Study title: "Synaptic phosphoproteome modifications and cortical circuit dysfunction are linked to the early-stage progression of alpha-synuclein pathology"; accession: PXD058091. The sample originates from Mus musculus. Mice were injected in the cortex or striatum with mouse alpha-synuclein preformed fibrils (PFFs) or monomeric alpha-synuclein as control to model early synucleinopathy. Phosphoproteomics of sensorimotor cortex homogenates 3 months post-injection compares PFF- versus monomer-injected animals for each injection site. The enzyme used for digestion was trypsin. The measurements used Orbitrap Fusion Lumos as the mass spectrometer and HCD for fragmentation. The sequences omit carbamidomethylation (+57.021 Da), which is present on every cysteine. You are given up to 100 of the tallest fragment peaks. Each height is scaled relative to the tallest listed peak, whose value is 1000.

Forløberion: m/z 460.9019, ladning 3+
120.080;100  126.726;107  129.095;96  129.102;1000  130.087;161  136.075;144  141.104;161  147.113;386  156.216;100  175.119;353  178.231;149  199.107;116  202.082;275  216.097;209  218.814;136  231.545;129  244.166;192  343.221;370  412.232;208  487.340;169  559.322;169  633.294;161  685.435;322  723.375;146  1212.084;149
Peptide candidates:
1) SQS(+79.97)VVDPTALKR (very likely)
2) S(+79.97)QSVVDPTALKR (long shot)
Modified residues: phosphorylation on S3; Molecular formula: C55H98N17O22P; Precursor mass error: +2.1 ppm; Intensity explained: 26%; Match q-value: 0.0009; Source protein: Clavesin-2 (Clvs2, Q8BG92); Taxon: Mus musculus; Observed mass: 1379.684 Da
Explained peaks, assuming the first:
ion	m/z
y1	175.119
b2	216.097
y6^2	343.221
y4	487.340
y6	685.435